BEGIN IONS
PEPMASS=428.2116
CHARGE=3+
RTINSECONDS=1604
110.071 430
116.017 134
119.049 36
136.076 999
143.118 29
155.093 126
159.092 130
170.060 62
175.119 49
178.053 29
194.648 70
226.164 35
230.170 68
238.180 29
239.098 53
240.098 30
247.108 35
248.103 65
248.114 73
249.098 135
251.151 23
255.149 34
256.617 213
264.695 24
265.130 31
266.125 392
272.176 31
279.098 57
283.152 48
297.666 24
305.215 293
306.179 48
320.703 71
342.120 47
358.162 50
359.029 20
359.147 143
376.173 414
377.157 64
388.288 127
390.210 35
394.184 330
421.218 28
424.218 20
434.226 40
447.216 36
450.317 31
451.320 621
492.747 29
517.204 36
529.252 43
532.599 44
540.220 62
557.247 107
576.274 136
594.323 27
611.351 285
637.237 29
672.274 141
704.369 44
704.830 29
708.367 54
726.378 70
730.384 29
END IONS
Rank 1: HQQYDC[+57.0215]K[+304.2071] (0.95)
Chemical formula: C48[13C]7H84N14[15N]2O17S | Monoisotopic mass: 1281.6097 Da | From protein: Active breakpoint cluster region-related protein (Abr, Q5SSL4) | Residues: 341-347 | Taxon: Mus musculus | Observed mass: 1281.613 Da | Order taken from the database: H1-Q2
Assignments: imm. H = 110.071 | imm. Y = 136.076 | y(1)++ = 226.164 | b(2)-H2O+ = 248.114 | b(2)-NH3+ = 249.098 | b(2)+ = 266.125 | YD internal = 279.098 | y(2)-NH3++ = 297.666 | whole tag = 305.215 | y(2)++ = 306.179 | b(3)-H2O+ = 376.173 | b(3)-NH3+ = 377.157 | b(3)+ = 394.184 | y(1)+ = 451.320 | a(4)+ = 529.252 | b(4)-NH3+ = 540.220 | b(4)+ = 557.247 | y(2)-NH3+ = 594.323 | y(2)+ = 611.351 | b(5)+ = 672.274 | y(3)-H2O+ = 708.367 | y(3)+ = 726.378

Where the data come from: The study covers Acyrthosiphon pisum and Mus musculus. The study introduces SDC-ACE, an enrichment method for S-palmitoylated peptides based on their co-precipitation with sodium deoxycholate under acidic conditions. It is applied to mouse brain, to six mouse tissues compared by TMTpro labelling, and to brains of diabetic db/db mice versus wild type. Conditions of this sample: material: tissue membrane protein fraction (pooled TMT mix of six tissues); tmt channels: kidney, heart, brain, liver, brown adipose tissue, white adipose tissue (2 replicates each), tissue mixture; extract: SDC-ACE enriched de-palmitoylated peptides; method: TMTpro labelling, high pH RP fractionation, Orbitrap Exploris 480, HCD; fraction: high pH fraction 05. Enzyme used for proteolysis: trypsin. The data were collected using HCD fragmentation.